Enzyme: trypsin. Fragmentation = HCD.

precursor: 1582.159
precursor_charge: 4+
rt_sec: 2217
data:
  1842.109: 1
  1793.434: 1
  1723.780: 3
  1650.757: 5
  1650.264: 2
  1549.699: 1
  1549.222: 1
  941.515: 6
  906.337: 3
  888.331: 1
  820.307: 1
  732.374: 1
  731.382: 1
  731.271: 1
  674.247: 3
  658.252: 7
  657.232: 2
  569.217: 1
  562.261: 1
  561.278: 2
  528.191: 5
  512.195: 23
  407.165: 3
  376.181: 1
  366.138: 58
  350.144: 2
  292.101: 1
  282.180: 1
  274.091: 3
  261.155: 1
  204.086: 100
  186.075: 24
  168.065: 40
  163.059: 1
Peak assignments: none made
Hits: none found